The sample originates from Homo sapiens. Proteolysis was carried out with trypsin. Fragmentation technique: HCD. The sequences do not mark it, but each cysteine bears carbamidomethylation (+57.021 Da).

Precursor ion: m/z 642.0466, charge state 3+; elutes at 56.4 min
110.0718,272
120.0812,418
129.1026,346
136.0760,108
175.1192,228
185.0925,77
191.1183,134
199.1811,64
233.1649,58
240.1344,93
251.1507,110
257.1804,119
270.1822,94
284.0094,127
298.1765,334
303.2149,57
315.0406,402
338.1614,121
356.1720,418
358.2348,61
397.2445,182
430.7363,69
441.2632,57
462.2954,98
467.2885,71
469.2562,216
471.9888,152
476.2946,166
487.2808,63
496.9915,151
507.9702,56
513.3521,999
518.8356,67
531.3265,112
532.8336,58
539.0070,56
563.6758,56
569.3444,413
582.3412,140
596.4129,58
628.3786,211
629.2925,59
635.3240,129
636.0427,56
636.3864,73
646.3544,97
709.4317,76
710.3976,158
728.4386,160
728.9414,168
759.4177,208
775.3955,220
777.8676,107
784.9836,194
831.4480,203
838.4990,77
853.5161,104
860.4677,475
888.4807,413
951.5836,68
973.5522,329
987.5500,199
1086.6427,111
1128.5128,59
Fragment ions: 175.1192 (y1) | 303.2149 (y2) | 513.3521 (y4) | 257.1804 (y4^2) | 628.3786 (y5) | 759.4177 (y6) | 860.4677 (y7) | 430.7363 (y7^2) | 973.5522 (y8) | 487.2808 (y8^2) | 1086.6427 (y9) | 728.4386 (y12^2) | 784.9836 (y13^2) | 853.5161 (y14^2) | 569.3444 (y14^3) | 356.1720 (b3) | 469.2562 (b4) | 582.3412 (b5) | 710.3976 (b6) | 838.4990 (b7) | 951.5836 (b8) | 476.2946 (b8^2) | 532.8336 (b9^2) | 338.1614 (b3-H2O) | 467.2885 (b8-H2O^2) | 191.1183 (a2) | 441.2632 (a4) | 636.0427 (precursor-H2O^3) | 251.1507 (int HL) | 110.0718 (immonium H) | 120.0812 (immonium F) | 728.9414 (y12^2+i)
Match: AFHLLQKLLTMDPIKR
Confidence in the match: very strong
Modified residues: none | Molecular formula: C89H150N24O21S | Monoisotopic mass: 1923.1128 Da | Intensity explained: 60% | Bond coverage: 13 of 15 | From protein: Cyclin-dependent kinase 8 (CDK8, P49336) | Organism: Homo sapiens | Neutral mass: 1923.118 Da | Residues whose order the peaks leave open: A1-F2, P13-I14